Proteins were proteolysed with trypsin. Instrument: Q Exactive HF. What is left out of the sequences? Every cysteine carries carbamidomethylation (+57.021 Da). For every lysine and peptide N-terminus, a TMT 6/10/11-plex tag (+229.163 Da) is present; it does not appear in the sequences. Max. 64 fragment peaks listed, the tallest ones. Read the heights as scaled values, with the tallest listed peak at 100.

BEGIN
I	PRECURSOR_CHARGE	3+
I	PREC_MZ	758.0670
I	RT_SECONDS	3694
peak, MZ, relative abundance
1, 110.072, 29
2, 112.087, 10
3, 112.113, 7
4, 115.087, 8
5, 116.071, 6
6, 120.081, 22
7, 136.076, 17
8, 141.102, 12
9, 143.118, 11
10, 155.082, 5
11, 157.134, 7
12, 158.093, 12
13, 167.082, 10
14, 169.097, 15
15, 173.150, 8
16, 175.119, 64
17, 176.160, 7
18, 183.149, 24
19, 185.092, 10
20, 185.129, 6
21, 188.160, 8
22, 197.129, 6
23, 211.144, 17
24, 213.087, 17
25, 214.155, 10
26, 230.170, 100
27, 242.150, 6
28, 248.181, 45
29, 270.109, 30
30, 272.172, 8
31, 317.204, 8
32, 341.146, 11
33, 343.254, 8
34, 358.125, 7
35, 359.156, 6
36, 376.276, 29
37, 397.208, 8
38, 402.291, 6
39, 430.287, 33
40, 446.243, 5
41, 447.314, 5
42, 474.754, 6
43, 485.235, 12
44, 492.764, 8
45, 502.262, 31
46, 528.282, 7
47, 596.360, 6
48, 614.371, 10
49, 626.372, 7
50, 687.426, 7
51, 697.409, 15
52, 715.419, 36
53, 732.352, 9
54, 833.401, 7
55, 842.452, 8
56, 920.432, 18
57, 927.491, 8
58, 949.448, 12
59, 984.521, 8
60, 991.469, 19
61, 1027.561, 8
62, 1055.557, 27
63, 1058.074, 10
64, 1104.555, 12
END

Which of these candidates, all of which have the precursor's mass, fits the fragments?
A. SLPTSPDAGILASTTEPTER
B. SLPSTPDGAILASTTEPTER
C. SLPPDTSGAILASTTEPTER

B: SLPSTPDGAILASTTEPTER. Matched b and y fragment ions: 12 for A, 14 for B and 12 for C.

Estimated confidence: 99%
Peak assignments:
immonium R-NH3 112.087
y1-NH3 158.093
y1 175.119
cleaved tag 230.170
internal GAI 242.150
internal PDG 270.109
b1 317.204
internal PDGA 341.146
a2 402.291
b2 430.287
y4-NH3 485.235
y4 502.262
b4-H2O 596.360
b4 614.371
a5 687.426
b5-H2O 697.409
b5 715.419
y6 732.352
y7 833.401
y8 920.432
b7 927.491
b8 984.521
y9 991.469
a9 1027.561
b9 1055.557
y10 1104.555